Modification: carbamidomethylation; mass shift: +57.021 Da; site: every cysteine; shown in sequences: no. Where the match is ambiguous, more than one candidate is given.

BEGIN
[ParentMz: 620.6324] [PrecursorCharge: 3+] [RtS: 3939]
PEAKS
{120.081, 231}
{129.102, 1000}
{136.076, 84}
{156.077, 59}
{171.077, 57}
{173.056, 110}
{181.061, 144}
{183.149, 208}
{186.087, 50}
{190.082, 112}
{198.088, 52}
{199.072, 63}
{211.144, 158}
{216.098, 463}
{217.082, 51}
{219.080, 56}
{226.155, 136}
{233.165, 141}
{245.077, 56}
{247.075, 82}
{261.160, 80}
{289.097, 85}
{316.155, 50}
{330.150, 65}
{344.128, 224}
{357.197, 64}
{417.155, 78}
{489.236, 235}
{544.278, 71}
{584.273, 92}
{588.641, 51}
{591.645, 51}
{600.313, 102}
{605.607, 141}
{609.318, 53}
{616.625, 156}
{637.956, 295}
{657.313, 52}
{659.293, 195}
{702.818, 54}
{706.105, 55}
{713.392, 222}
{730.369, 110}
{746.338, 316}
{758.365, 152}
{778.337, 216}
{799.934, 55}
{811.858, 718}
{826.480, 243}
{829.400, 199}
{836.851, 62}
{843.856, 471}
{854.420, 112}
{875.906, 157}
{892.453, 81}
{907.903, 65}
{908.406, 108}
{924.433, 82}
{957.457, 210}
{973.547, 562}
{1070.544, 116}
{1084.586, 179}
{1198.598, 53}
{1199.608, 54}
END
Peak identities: y2 (190.082), b5 (659.293), b5++ (330.150), b6 (758.365), b7 (829.400), b8 (957.457), b9 (1070.544), b10 (1198.598), y2-NH3 (173.056), a6 (730.369), b10 13C (1199.608)
Match: DRQMQVAQIQCQIANG
Probability correct: 0.90
Mods: only the fixed ones; Chemical formula: C74H126N26O26S2; Theoretical neutral mass: 1858.8778 Da; Share of listed intensity explained: 14%; Backbone bonds with an ion: 7 of 15; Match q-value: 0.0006; Measured neutral mass: 1858.875 Da

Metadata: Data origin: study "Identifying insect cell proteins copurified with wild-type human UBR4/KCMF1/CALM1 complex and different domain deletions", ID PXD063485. The sample under study is from Trichoplusia ni. Recorded for this sample: strain: High Five cells; material: purified recombinant human UBR4/KCMF1/CALM1 complex with copurified insect proteins; extract: HisTrap affinity and size-exclusion purification. The digesting enzyme was Asp-N. Fragment spectra were generated by HCD and measured on Orbitrap Exploris 480.